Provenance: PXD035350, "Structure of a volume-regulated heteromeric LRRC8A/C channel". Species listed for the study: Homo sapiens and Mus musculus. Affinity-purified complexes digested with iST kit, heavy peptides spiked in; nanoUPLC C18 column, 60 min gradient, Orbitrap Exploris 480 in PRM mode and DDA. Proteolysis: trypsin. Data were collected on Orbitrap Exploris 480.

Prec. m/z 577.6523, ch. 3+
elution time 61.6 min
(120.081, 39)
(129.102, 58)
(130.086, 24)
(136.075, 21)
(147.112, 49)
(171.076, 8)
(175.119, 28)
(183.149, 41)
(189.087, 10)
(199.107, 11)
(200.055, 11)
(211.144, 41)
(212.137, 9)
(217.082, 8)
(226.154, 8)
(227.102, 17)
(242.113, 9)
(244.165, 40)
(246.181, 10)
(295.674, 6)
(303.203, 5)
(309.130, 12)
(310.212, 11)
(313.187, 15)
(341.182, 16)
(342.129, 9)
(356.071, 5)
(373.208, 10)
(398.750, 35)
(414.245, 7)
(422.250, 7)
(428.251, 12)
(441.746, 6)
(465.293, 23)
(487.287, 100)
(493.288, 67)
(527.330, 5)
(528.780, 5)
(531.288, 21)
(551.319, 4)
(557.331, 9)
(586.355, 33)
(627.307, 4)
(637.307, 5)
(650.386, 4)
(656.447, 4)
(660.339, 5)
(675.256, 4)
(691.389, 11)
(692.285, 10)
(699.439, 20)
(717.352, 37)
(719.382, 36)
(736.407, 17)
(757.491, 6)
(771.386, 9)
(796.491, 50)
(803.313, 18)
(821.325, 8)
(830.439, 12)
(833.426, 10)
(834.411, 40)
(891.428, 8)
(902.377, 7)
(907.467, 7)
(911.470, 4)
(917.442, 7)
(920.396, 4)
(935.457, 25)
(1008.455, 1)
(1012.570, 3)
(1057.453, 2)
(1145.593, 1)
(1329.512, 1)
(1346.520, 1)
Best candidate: RPPAAPEN(+0.98)TPLVPSGVK
Confidence: 99%
Modified residues: deamidation on N8
Theoretical neutral mass: 1729.9363 Da
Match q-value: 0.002
Source protein: Protein PRRC2A (PRRC2A, P48634)
Protein positions: 124-140
Organism: Homo sapiens
Precursor neutral mass: 1729.935 Da
Order taken from the database: R1-A4, P13-S14
Peak annotations:
- y_1+, 147.11
- y_2+, 246.18
- y_3+, 303.20
- y_5+, 487.29
- y_6+, 586.36
- y_7+, 699.44
- y_8+, 796.49
- y_8++, 398.75
- y_10+, 1012.57
- b_4+, 422.25
- b_5+, 493.29
- b_6++, 295.67
- b_7+, 719.38
- b_8+, 834.41
- b_9+, 935.46
- b_11+, 1145.59
- y_1-H2O+, 129.10
- y_1-NH3+, 130.09
- y_4-NH3+, 373.21
- b_9-H2O+, 917.44
- a_5+, 465.29
- a_7+, 691.39
- a_9+, 907.47
- internal PL-CO, 183.15
- internal N(+0.98)T-CO, 189.09
- internal TP, 199.11
- internal PL, 211.14
- internal N(+0.98)T, 217.08
- internal PE, 227.10
- internal PSG, 242.11
- internal PLV, 310.21
- internal VPSG, 341.18
- internal PEN(+0.98), 342.13
- internal PLVPSG, 551.32